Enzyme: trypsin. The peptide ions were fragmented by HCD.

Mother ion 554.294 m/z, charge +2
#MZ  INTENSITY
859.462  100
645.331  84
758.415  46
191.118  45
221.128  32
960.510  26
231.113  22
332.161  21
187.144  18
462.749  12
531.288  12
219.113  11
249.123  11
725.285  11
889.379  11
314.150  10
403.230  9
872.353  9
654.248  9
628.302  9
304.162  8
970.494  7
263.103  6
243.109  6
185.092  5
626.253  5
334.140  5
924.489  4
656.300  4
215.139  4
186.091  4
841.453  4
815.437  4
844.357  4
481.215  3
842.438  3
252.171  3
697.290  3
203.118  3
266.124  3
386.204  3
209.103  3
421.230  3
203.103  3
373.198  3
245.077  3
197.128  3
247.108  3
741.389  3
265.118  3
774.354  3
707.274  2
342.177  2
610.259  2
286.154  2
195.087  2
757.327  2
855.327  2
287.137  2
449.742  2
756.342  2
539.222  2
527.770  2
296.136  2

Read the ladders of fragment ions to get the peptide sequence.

The precursor has m/z 554.294 and charge 2+, which gives a neutral mass of 1106.573 Da.

Reading from the C-terminal end, the y series starts at water plus a proton (19.018):
y2 304.162: +285.144 = a gap (could be E + R, or V + W, in either order)
y3 403.230: +99.068 = V
y4 531.288: +128.058 = Q
y5 645.331: +114.043 = N
y6 758.415: +113.084 = L/I
y7 859.462: +101.047 = T
y8 960.510: +101.048 = T
Last y ion to whole peptide (MH+): 147.07 = F

From these steps alone: FTTLNQV[285.144]. Read L as L or I.

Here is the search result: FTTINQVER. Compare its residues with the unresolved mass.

The gap of 285.144 is ER, calculated 285.144.
Peptide mass: 1106.572 Da (calculated).

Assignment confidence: confident
Peak assignments:
internal TT-18 185.09
internal TI-28 187.14
internal TI-18 197.13
internal TT 203.10
internal TI 215.14
a2 221.13
b2-18 231.11
internal NQ 243.11
b2 249.12
y2-18 286.15
y2-17 287.14
y2 304.16
b3-18 332.16
internal NQV 342.18
y3-17 386.20
y3 403.23
y7-18^2+ 421.23
y4 531.29
y5-17 628.30
y5 645.33
y6-17 741.39
y6 758.42
y7-18 841.45
y7-17 842.44
y7 859.46
y8 960.51